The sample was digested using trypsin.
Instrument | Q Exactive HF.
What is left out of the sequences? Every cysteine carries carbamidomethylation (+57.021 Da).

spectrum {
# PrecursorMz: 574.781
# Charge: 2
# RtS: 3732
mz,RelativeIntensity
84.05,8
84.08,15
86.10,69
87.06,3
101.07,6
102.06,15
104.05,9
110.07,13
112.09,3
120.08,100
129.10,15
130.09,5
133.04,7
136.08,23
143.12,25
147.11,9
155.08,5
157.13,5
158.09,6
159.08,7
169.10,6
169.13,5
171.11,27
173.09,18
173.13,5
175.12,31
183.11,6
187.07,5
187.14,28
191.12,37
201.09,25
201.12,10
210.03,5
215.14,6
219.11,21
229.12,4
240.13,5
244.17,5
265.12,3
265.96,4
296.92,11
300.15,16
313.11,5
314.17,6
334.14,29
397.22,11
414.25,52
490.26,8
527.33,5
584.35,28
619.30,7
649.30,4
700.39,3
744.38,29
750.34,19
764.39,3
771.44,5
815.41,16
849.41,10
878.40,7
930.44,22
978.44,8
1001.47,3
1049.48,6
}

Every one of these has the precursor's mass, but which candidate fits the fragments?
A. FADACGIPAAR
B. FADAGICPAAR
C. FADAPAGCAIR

The answer is A, FADACGIPAAR.

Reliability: 0.99
Fragment annotation: 175.12: y1 | 414.25: y4 | 527.33: y5 | 584.35: y6 | 744.38: y7 | 815.41: y8 | 930.44: y9 | 1001.47: y10 | 219.11: b2 | 334.14: b3 | 158.09: y1-NH3 | 397.22: y4-NH3 | 191.12: a2 | 143.12: internal GI-CO | 159.08: internal AD-CO | 169.10: internal PA | 171.11: internal GI | 187.07: internal AD | 240.13: internal PAA | 86.10: Imm-L/I | 112.09: Imm-R-NH3 | 120.08: Imm-F | 133.04: Imm-C(cam)